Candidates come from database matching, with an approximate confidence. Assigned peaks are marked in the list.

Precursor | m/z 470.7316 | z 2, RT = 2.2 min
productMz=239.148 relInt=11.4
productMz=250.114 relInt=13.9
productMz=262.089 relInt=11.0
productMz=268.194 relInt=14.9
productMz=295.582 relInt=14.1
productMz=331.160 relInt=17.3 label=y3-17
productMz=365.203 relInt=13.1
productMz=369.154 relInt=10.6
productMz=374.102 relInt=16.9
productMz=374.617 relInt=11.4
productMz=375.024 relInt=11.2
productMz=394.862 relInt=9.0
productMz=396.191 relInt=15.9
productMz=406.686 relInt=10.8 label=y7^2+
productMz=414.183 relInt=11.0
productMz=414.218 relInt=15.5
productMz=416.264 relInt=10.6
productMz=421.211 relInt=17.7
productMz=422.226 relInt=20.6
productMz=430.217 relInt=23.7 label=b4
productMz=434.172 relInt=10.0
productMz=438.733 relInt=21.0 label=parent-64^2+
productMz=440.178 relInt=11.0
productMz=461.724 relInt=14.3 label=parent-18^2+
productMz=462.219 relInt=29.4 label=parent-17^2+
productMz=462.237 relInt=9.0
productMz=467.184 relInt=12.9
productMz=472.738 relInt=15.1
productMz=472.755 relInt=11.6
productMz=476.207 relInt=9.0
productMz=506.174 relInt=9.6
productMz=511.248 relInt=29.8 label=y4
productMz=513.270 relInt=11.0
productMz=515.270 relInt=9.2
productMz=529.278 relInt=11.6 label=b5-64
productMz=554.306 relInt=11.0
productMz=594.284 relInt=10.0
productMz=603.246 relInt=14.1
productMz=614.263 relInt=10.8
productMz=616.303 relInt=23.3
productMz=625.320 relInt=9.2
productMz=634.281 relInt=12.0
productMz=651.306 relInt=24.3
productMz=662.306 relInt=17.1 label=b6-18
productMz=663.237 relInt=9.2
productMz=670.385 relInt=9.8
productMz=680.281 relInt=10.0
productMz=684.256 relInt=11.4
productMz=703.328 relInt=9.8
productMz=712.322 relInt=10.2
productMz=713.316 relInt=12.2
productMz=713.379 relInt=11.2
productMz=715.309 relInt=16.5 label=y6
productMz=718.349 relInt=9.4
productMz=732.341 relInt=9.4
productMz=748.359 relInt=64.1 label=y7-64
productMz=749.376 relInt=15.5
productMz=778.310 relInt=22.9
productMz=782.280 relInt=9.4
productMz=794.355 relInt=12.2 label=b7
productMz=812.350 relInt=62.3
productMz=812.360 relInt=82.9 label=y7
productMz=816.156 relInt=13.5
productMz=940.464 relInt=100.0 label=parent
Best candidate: KPGM[Oxidation]YSNK [near certain, 98%]
Modified residues: oxidation on M4
Elemental formula: C40H65N11O13S
Calculated monoisotopic mass: 939.4484 Da
Precursor error: +0.3 ppm
Bonds covered: 4 of 7
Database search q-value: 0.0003
Protein match: cytochrome-c oxidase (ccoN, A0A0H3C9F7)
Protein positions: 442-449
Protein's organism: Caulobacter vibrioides
Observed mass: 939.449 Da
Residues whose order the peaks leave open: G3-M4, Y5-N7

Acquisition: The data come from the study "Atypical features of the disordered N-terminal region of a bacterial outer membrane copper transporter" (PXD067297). Biological source: Caulobacter vibrioides NA1000. The sample: strain: NA1000; medium: PYE. Digest: trypsin. For these measurements the instrument was timsTOF Pro.